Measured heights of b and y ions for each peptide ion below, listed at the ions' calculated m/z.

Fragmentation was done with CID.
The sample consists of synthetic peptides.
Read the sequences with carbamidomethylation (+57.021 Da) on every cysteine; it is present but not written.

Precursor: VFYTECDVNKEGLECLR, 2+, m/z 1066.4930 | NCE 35
410.207 ... 2 (b3+)
448.234 ... 17 (y3+)
511.255 ... 3 (b4+)
559.785 ... 2 (y9++)
577.276 ... 20 (y4+)
609.319 ... 2 (y10++)
640.298 ... 5 (b5+)
666.832 ... 2 (y11++)
690.360 ... 9 (y5+)
693.306 ... 1 (b11++)
721.816 ... 2 (b12++)
746.848 ... 11 (y12++)
747.382 ... 100 (y6+)
800.328 ... 3 (b6+)
811.369 ... 9 (y13++)
861.893 ... 43 (y14++)
876.424 ... 63 (y7+)
915.355 ... 15 (b7+)
943.425 ... 82 (y15++)
979.437 ... 1 (b16++)
1004.519 ... 38 (y8+)
1014.424 ... 9 (b8+)
1016.959 ... 24 (y16++)
1118.562 ... 61 (y9+)
1128.467 ... 5 (b9+)
1217.631 ... 52 (y10+)
1256.562 ... 3 (b10+)
1332.658 ... 28 (y11+)
1385.604 ... 25 (b11+)
1442.626 ... 3 (b12+)
1492.688 ... 40 (y12+)
1555.710 ... 5 (b13+)
1621.731 ... 13 (y13+)
1684.752 ... 8 (b14+)
1722.779 ... 9 (y14+)
1885.842 ... 3 (y15+)
1957.867 ... 3 (b16+)

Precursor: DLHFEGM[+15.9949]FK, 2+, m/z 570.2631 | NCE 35
294.181 ... 2 (y2+)
366.177 ... 22 (b3+)
456.208 ... 100 (y7++)
498.238 ... 9 (y4+)
513.246 ... 37 (b4+)
627.281 ... 16 (y5+)
642.288 ... 7 (b5+)
774.349 ... 46 (y6+)
846.345 ... 3 (b7+)
911.408 ... 6 (y7+)
993.413 ... 3 (b8+)

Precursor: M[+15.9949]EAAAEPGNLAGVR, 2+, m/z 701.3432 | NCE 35
277.085 ... 8 (b2+)
331.209 ... 4 (y3+)
348.122 ... 16 (b3+)
402.246 ... 5 (y4+)
419.159 ... 11 (b4+)
490.197 ... 11 (b5+)
515.330 ... 2 (y5+)
563.304 ... 1 (y12++)
619.239 ... 42 (b6+)
629.373 ... 1 (y6+)
686.394 ... 2 (y7+)
783.447 ... 100 (y8+)
887.356 ... 2 (b9+)
912.490 ... 31 (y9+)
983.527 ... 30 (y10+)
1000.440 ... 4 (b10+)
1054.564 ... 20 (y11+)
1071.478 ... 5 (b11+)
1125.601 ... 10 (y12+)
1227.567 ... 4 (b13+)

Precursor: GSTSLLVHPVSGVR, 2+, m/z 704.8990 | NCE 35
331.209 ... 1 (y3+)
376.214 ... 3 (y7++)
418.241 ... 5 (y4+)
446.225 ... 3 (b5+)
482.290 ... 6 (y9++)
496.282 ... 2 (b10++)
517.309 ... 2 (y5+)
538.832 ... 3 (y10++)
539.798 ... 3 (b11++)
559.309 ... 7 (b6+)
582.348 ... 5 (y11++)
614.362 ... 70 (y6+)
632.872 ... 5 (y12++)
658.377 ... 8 (b7+)
676.388 ... 2 (y13++)
751.421 ... 100 (y7+)
795.436 ... 36 (b8+)
850.489 ... 47 (y8+)
963.573 ... 27 (y9+)
991.557 ... 3 (b10+)
1076.657 ... 3 (y10+)
1078.589 ... 2 (b11+)
1163.690 ... 2 (y11+)
1234.679 ... 4 (b13+)

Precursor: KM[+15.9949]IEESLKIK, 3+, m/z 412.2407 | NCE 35
251.192 ... 6 (y4++)
260.197 ... 12 (y2+)
294.708 ... 44 (y5++)
324.157 ... 6 (b5++)
359.229 ... 19 (y6++)
388.292 ... 25 (y3+)
389.222 ... 25 (b3+)
480.292 ... 12 (y8++)
501.376 ... 25 (y4+)
518.264 ... 25 (b4+)
544.805 ... 25 (b9++)
553.810 ... 100 (y9++)
588.408 ... 44 (y5+)
647.307 ... 12 (b5+)
717.451 ... 6 (y6+)

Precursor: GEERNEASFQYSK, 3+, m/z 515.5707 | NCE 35
187.071 ... 9 (b2+)
234.145 ... 4 (y2+)
293.633 ... 1 (b5++)
336.671 ... 11 (y5++)
358.154 ... 15 (b6++)
380.187 ... 46 (y6++)
393.672 ... 86 (b7++)
397.208 ... 12 (y3+)
415.706 ... 9 (y7++)
437.188 ... 29 (b8++)
472.215 ... 2 (b4+)
525.267 ... 19 (y4+)
574.752 ... 11 (b10++)
586.258 ... 4 (b5+)
615.299 ... 4 (y10++)
656.284 ... 10 (b11++)
672.335 ... 38 (y5+)
679.820 ... 51 (y11++)
699.800 ... 9 (b12++)
715.301 ... 9 (b6+)
759.367 ... 100 (y6+)
786.338 ... 14 (b7+)
830.404 ... 14 (y7+)
873.370 ... 5 (b8+)

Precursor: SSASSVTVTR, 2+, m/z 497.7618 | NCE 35
175.119 ... 16 (y1+)
246.108 ... 8 (b3+)
276.167 ... 28 (y2+)
288.179 ... 3 (y5++)
333.140 ... 16 (b4+)
375.235 ... 30 (y3+)
420.173 ... 11 (b5+)
454.246 ... 4 (y9++)
476.283 ... 100 (y4+)
519.241 ... 22 (b6+)
575.351 ... 51 (y5+)
620.289 ... 10 (b7+)
662.383 ... 48 (y6+)
719.357 ... 7 (b8+)
749.415 ... 54 (y7+)
820.452 ... 45 (y8+)

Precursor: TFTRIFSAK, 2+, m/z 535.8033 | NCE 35
218.150 ... 9 (y2+)
226.629 ... 2 (y4++)
249.123 ... 10 (b2+)
305.182 ... 19 (y3+)
310.182 ... 2 (b5++)
350.171 ... 2 (b3+)
361.221 ... 3 (y6++)
383.716 ... 2 (b6++)
411.745 ... 15 (y7++)
427.232 ... 1 (b7++)
452.250 ... 15 (y4+)
462.751 ... 5 (b8++)
485.279 ... 14 (y8++)
506.272 ... 15 (b4+)
565.334 ... 8 (y5+)
619.356 ... 16 (b5+)
721.436 ... 7 (y6+)
766.425 ... 46 (b6+)
822.483 ... 43 (y7+)
853.457 ... 37 (b7+)
924.494 ... 100 (b8+)
969.552 ... 2 (y8+)

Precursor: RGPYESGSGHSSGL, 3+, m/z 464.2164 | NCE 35
156.095 ... 14 (b3++)
189.123 ... 7 (y2+)
214.130 ... 3 (b2+)
237.627 ... 2 (b4++)
276.155 ... 2 (y3+)
279.138 ... 1 (y6++)
302.148 ... 32 (b5++)
311.183 ... 4 (b3+)
322.654 ... 15 (y7++)
345.664 ... 28 (b6++)
351.164 ... 30 (y8++)
363.187 ... 4 (y4+)
374.175 ... 7 (b7++)
394.680 ... 67 (y9++)
417.691 ... 73 (b8++)
446.201 ... 58 (b9++)
459.202 ... 1 (y10++)
474.246 ... 33 (b4+)
500.246 ... 5 (y5+)
514.731 ... 7 (b10++)
540.733 ... 1 (y11++)
557.268 ... 39 (y6+)
558.247 ... 14 (b11++)
589.260 ... 2 (y12++)
601.763 ... 45 (b12++)
603.289 ... 100 (b5+)
617.770 ... 26 (y13++)
630.274 ... 60 (b13++)
644.300 ... 23 (y7+)
690.321 ... 11 (b6+)
701.321 ... 16 (y8+)
747.342 ... 4 (b7+)
788.353 ... 11 (y9+)

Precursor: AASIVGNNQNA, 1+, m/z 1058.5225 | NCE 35
442.266 ... 6 (b5+)
446.199 ... 3 (y4+)
560.242 ... 13 (y5+)
613.330 ... 8 (b7+)
617.264 ... 100 (y6+)
716.332 ... 89 (y7+)
727.373 ... 13 (b8+)
829.416 ... 30 (y8+)
855.432 ... 48 (b9+)
916.448 ... 70 (y9+)
969.475 ... 62 (b10+)
987.485 ... 4 (y10+)